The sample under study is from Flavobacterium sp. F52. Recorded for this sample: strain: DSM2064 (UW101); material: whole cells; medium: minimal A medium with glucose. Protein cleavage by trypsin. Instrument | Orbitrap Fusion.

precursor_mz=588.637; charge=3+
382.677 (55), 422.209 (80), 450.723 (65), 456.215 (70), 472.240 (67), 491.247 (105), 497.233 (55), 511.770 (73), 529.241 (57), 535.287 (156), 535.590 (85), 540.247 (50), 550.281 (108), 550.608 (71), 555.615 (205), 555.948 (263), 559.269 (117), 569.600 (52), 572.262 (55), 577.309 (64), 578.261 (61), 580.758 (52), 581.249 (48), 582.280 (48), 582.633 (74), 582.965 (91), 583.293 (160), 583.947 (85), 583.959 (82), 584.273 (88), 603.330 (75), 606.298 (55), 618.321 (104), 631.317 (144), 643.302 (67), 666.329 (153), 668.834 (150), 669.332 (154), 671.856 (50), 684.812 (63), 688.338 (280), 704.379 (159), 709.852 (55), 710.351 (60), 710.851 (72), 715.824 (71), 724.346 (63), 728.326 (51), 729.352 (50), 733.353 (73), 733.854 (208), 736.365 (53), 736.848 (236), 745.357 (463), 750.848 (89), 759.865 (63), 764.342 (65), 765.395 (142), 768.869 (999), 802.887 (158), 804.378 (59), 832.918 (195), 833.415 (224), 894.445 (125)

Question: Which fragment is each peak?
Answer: y4 = 422.209; b9-H2O²⁺ = 491.247; y9²⁺ = 511.770; y5 = 535.287; y15³⁺ = 555.615; y15³⁺ M+1 = 555.948; precursor-H2O³⁺ = 582.633; precursor-NH3³⁺ = 582.965; b11-H2O²⁺ = 606.298; y11-H2O²⁺ = 631.317; y6 = 666.329; y12²⁺ = 668.834; y12²⁺ M+1 = 669.332; b12²⁺ = 671.856; y13-H2O²⁺ = 724.346; y13²⁺ = 733.353; y14-H2O²⁺ = 759.865; y7 = 765.395; y14²⁺ = 768.869; y15²⁺ = 832.918; y15²⁺ M+1 = 833.415; y8 = 894.445

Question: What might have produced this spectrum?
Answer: VKAEGQEKEVMLMGSK, firm